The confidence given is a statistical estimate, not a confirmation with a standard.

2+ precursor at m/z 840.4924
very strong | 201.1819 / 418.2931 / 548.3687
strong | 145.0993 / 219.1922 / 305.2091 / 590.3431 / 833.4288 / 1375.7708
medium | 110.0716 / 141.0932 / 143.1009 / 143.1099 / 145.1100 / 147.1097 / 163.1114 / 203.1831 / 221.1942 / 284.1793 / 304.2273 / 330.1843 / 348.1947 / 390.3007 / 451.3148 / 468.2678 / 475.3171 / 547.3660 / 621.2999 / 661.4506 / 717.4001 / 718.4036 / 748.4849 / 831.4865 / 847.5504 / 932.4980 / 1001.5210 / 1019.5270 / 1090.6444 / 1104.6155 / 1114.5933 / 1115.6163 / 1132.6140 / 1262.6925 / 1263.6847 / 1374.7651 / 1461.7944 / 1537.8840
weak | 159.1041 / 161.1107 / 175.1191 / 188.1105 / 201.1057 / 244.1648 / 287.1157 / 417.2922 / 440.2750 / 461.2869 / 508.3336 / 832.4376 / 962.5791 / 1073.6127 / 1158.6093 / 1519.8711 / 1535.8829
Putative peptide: (itraq8)-IGDQDVSLPK(itraq8)
Confidence: 99%
Formula: C60[13C]14H126N18[15N]2O23; Precursor error: -0.8 ppm; Matched intensity: 52%; Cleavages seen: 9 of 9; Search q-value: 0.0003; Protein match: Neurexin-4 (C7M84_022468, A0A423U6L7); Residues: 989-998; Organism: Penaeus vannamei; Observed mass: 1678.970 Da; Order not fixed by the main ion series: none
Peak identities:
- 305.2091: intact tag
- 390.3007: a1
- 418.2931: b1
- 451.3148: y1
- 475.3171: b2
- 548.3687: y2
- 590.3431: b3
- 661.4506: y3
- 718.4036: b4
- 748.4849: y4
- 831.4865: prec-H2O^2
- 833.4288: b5
- 847.5504: y5
- 932.4980: b6
- 962.5791: y6
- 1001.5210: b7-H2O
- 1019.5270: b7
- 1073.6127: y7-NH3
- 1090.6444: y7
- 1104.6155: a8
- 1114.5933: b8-H2O
- 1132.6140: b8
- 1262.6925: y9

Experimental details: The sample comes from Penaeus vannamei. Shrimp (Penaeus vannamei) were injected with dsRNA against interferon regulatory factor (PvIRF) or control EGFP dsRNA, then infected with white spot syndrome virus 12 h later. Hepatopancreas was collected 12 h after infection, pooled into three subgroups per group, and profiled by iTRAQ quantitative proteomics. The sample: material: hepatopancreas; treatment: white spot syndrome virus infection; time: 12 h post infection. The sample was digested using trypsin. Acquisition was done on Q Exactive HF.